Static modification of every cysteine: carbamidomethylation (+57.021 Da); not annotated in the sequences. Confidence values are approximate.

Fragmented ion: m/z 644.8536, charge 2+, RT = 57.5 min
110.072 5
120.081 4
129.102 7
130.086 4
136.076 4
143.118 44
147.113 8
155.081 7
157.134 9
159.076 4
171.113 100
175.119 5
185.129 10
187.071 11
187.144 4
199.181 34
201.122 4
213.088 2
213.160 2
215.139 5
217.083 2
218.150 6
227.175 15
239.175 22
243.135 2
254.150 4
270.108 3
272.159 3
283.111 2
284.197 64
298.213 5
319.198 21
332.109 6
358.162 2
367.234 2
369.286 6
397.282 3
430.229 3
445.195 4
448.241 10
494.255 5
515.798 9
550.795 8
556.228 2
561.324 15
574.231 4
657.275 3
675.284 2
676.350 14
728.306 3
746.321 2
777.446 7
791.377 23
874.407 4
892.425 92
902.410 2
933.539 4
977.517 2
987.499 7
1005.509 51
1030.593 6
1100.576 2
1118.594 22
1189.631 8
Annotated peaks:
ion	m/z
y1	147.113
y2	218.150
y3	319.198
y4	448.241
y5	561.324
y6	676.350
y7	791.377
y8	892.425
y9	1005.509
y10	1118.594
y11	1189.631
b2	171.113
b3	284.197
b4	397.282
y1-H2O	129.102
y1-NH3	130.086
y2-NH3	201.122
y4-H2O	430.229
y8-H2O	874.407
y9-H2O	987.499
y9-H2O(2+)	494.255
y10-H2O	1100.576
y10-H2O(2+)	550.795
a2	143.118
a4	369.286
internal-AL-CO	157.134
internal-AL	185.129
internal-LT-CO	187.144
internal-LL-CO	199.181
internal-LT	215.139
internal-TD	217.083
internal-LL	227.175
internal-LE	243.135
internal-ALL	298.213
internal-TDD	332.109
internal-DLE	358.162
internal-LTDD	445.195
Candidate sequences:
- VALLTDDLETAK [99%]
Modified residues: none
Calculated monoisotopic mass: 1287.6922 Da
Precursor error: +0.3 ppm
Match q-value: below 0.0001

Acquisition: Source species: Myxococcus xanthus DK 1622. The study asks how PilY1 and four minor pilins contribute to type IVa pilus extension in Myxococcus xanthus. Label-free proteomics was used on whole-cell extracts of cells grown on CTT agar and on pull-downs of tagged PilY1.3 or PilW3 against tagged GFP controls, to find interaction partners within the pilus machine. Conditions of this sample: strain: DK1622 derivative. Proteolysis: trypsin. Instrument | Q Exactive.